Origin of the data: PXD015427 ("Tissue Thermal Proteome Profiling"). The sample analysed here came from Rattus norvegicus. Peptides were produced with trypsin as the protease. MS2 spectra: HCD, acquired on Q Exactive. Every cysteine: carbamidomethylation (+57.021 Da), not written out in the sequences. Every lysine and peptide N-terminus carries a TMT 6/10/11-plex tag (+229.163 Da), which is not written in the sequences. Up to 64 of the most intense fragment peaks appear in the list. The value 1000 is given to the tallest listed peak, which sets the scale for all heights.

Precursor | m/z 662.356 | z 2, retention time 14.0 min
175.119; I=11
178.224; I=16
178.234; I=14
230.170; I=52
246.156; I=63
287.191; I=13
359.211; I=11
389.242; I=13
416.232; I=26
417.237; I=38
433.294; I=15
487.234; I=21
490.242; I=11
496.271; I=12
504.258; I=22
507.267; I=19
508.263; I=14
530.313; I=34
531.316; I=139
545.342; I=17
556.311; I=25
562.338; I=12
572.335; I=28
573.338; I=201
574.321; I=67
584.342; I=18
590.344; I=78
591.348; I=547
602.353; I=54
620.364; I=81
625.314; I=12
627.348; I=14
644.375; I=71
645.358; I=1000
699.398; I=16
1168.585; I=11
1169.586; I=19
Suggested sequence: EHEHEGK (90%)
Elemental formula: C51[13C]8H92N14[15N]2O18; Monoisotopic mass: 1322.6985 Da; Matched intensity: 5%; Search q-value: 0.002; Observed mass: 1322.697 Da
Identified fragments: 230.170 tag ion, 359.211 b1+, 433.294 y2+, 496.271 b2+, 562.338 y3+, 625.314 b3+, 699.398 y4+